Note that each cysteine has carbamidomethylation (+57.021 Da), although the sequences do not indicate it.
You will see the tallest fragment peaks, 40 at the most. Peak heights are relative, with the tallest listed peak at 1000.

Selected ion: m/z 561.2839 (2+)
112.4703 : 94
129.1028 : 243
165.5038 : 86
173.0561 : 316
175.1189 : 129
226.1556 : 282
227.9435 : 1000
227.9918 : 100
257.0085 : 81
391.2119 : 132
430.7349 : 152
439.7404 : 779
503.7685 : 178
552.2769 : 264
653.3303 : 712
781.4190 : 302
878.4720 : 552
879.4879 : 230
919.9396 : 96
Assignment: DGAPKTTFER
Conf.: 99%
Other contenders: none
Mods: none; Elemental formula: C48H76N14O17; Cleavages seen: 7 of 9; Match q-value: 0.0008; Observed mass: 1120.553 Da; Order taken from the database: T7-E9
Peak annotations: 439.7404: y7²⁺, 653.3303: y5, 878.4720: y7, 173.0561: b2, 781.4190: y6, 226.1556: int(PK), 552.2769: y4, 503.7685: y9²⁺, 430.7349: y7-H2O²⁺, 391.2119: y6²⁺, 175.1189: y1

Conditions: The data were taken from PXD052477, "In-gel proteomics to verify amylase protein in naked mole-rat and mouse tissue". The study covers Mus musculus and Heterocephalus glaber. Recorded for this sample: extract: in-gel tryptic digest. The enzyme used for digestion was trypsin. How were the spectra acquired? On Orbitrap Exploris 480, using HCD.